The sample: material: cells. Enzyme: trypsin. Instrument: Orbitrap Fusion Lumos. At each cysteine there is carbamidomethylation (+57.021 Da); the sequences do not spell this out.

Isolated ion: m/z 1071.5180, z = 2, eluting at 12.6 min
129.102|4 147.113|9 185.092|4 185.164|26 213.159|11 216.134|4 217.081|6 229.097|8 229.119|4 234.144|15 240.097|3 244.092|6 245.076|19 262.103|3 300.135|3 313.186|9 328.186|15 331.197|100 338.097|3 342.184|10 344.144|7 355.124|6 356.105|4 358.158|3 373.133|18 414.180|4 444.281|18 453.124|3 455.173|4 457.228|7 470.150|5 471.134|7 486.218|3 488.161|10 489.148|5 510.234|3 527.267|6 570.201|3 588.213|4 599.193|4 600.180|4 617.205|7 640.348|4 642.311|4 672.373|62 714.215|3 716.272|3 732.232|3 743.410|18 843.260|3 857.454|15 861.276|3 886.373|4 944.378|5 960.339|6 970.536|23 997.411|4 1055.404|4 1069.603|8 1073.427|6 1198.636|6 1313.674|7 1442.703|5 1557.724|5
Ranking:
- VIDEQDEDEVLNAPMLPSK - 0.99
Modified residues: none
Chemical formula: C91H148N22O35S
Precursor error: +0.8 ppm
Explained intensity: 81%
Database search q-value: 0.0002
Precursor neutral mass: 2141.021 Da
Fragment matches: {"147.113": "y1", "234.144": "y2", "331.197": "y3", "444.281": "y4", "672.373": "y6", "743.410": "y7", "857.454": "y8", "970.536": "y9", "1069.603": "y10", "1198.636": "y11", "1313.674": "y12", "1442.703": "y13", "213.159": "b2", "328.186": "b3", "457.228": "b4", "944.378": "b8", "1073.427": "b9", "129.102": "y1-18", "216.134": "y2-18", "313.186": "y3-18", "1055.404": "b9-18", "185.164": "a2", "185.092": "internal PS", "217.081": "internal DE-28", "229.119": "internal ID", "244.092": "internal QD", "245.076": "internal DE", "300.135": "internal APM", "342.184": "internal PML", "344.144": "internal DEV", "355.124": "internal DEQ-18", "358.158": "internal IDE", "373.133": "internal DEQ", "414.180": "internal NAPM", "486.218": "internal IDEQ", "488.161": "internal DEQD", "489.148": "internal DEDE"}